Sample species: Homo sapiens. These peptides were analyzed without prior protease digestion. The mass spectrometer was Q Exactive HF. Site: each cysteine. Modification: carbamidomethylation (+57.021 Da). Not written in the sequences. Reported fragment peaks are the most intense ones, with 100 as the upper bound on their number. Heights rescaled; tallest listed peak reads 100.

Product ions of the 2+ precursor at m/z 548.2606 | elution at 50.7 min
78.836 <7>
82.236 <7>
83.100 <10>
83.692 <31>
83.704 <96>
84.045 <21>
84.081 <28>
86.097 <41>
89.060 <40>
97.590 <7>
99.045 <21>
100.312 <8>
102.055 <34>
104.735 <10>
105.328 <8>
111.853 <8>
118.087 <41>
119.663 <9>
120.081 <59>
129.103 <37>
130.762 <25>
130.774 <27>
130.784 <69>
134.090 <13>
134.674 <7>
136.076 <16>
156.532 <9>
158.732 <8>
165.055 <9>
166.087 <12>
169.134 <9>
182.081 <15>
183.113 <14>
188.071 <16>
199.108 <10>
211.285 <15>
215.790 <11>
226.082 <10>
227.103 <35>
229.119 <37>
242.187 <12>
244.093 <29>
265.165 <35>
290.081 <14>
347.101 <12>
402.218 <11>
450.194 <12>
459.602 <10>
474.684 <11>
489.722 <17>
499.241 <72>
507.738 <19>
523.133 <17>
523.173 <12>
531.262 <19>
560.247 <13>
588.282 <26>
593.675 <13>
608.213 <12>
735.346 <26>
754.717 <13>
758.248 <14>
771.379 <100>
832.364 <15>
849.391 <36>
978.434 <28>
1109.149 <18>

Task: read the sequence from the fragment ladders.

The neutral mass is 1094.507 Da for the 2+ precursor at m/z 548.2606.

b ladder as read from the N-terminus, with a proton (1.007) as the base:
b2 242.187: +241.180 = a gap that fits K + L/I (order open)
b3 402.218: +160.031 = C(+57.02)
b4 531.262: +129.044 = E
b5 588.282: +57.020 = G
b6 735.346: +147.064 = F
b7 849.391: +114.045 = N
b8 978.434: +129.043 = E
Delta (MH+ - H2O - last b): 99.07 = V

From these steps alone: [241.180]CEGFNEV.

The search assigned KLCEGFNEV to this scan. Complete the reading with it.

KL accounts for the 241.180 gap (calc. 241.179).
The whole peptide comes to 1094.507 Da, against 1094.507 measured.

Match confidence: 99%
Peak labels: 118.087 -> y1+; 242.187 -> b2+; 402.218 -> b3+; 531.262 -> b4+; 588.282 -> b5+; 735.346 -> b6+; 849.391 -> b7+; 978.434 -> b8+; 489.722 -> b8++; 229.119 -> y2-H2O+; 832.364 -> b7-NH3+; 347.101 -> internal CEG; 84.045 -> E-H2O immonium; 84.081 -> K-NH3 immonium; 86.097 -> L/I immonium; 102.055 -> E immonium; 120.081 -> F immonium